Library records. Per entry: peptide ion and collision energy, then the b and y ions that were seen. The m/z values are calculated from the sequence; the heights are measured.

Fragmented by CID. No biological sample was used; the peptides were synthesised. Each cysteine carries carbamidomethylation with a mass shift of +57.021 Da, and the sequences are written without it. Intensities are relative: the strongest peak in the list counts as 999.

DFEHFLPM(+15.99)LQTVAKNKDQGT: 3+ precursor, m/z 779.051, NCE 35
263.103/19 b2
265.106/2 b4^2
274.637/2 y5^2
305.146/72 y3
392.145/19 b3
420.173/30 y4
431.225/35 y8^2
443.708/51 b7^2
480.759/43 y9^2
517.226/177 b8^2
529.204/282 b4
531.283/108 y10^2
548.267/91 y5
573.768/127 b9^2
595.312/39 y11^2
637.797/87 b10^2
651.854/81 y12^2
662.310/335 y6
676.273/540 b5
688.321/150 b11^2
725.372/88 y13^2
773.374/4 b13^2
789.357/754 b6
790.405/520 y7
830.440/800 y15^2
837.421/26 b14^2
861.442/501 y8
886.409/102 b7
894.443/119 b15^2
903.975/999 y16^2
958.490/175 b16^2
960.511/210 y9
972.504/353 y17^2
1016.004/489 b17^2
1033.445/197 b8
1037.025/70 y18^2
1061.559/312 y10
1080.033/36 b18^2
1108.544/26 b19^2
1110.560/7 y19^2
1146.529/119 b9
1189.617/34 y11
1274.587/55 b10
1302.701/22 y12
1375.635/23 b11
1449.737/1 y13
1474.703/30 b12
1545.741/27 b13
1546.789/29 y14
1673.836/2 b14

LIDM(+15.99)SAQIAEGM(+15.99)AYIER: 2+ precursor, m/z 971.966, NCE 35
304.162/53 y2
342.202/8 b3
417.246/169 y3
489.238/30 b4
528.245/1 y9^2
576.270/22 b5
580.309/179 y4
647.307/59 b6
648.816/21 y11^2
651.346/202 y5
684.335/3 y12^2
775.365/178 b7
798.381/73 y6
801.369/59 y14^2
855.403/586 y7
858.882/125 y15^2
888.450/413 b8
915.424/16 y16^2
959.487/174 b9
984.445/363 y8
1055.483/999 y9
1088.529/217 b10
1145.551/33 b11
1168.567/326 y10
1292.586/70 b12
1296.625/238 y11
1363.623/79 b13
1367.662/79 y12
1454.694/66 y13
1526.687/108 b14
1601.730/3 y14
1639.771/82 b15
1716.757/12 y15
1768.813/35 b16

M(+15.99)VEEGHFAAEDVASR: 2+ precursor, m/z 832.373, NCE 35
247.111/25 b2
262.151/45 y2
333.188/114 y3
374.185/15 y7^2
376.154/109 b3
432.257/516 y4
459.195/20 b8^2
483.238/20 y9^2
505.196/55 b4
547.283/260 y5
551.767/298 y10^2
559.235/44 b10^2
562.218/112 b5
580.278/106 y11^2
616.748/41 b11^2
644.799/238 y12^2
666.282/45 b12^2
676.326/256 y6
699.277/395 b6
701.801/10 b13^2
709.321/588 y13^2
745.317/70 b14^2
747.363/599 y7
758.855/161 y14^2
818.400/843 y8
846.345/191 b7
917.382/313 b8
965.469/999 y9
988.419/147 b9
1102.528/361 y10
1117.462/145 b10
1159.549/547 y11
1232.489/338 b11
1288.592/269 y12
1331.557/109 b12
1402.594/66 b13
1417.634/163 y13
1489.626/54 b14
1516.703/59 y14

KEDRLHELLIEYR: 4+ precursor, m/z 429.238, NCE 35
169.595/4 y2^2
175.119/20 y1
177.096/1 b4^3
187.090/1 b3^2
214.790/15 b5^3
234.116/19 y3^2
258.145/9 b2
265.140/1 b4^2
290.658/241 y4^2
303.491/15 b7^3
338.182/266 y2
341.186/160 b8^3
347.200/88 y5^2
358.198/7 y8^3
373.172/41 b3
378.880/294 b9^3
390.212/49 b6^2
403.742/10 y6^2
416.575/126 b10^3
447.926/14 y10^3
454.733/116 b7^2
459.589/163 b11^3
467.225/693 y3
468.263/177 y7^2
486.268/21 y11^3
511.275/491 b8^2
513.944/6 b12^3
529.273/43 b4
529.283/43 y12^3
567.817/999 b9^2
580.309/347 y4
624.359/106 b10^2
642.357/2 b5
671.385/2 y10^2
688.880/15 b11^2
693.393/51 y5
728.899/1 y11^2
770.412/1 b12^2
779.416/1 b6
793.420/1 y12^2
806.477/1 y6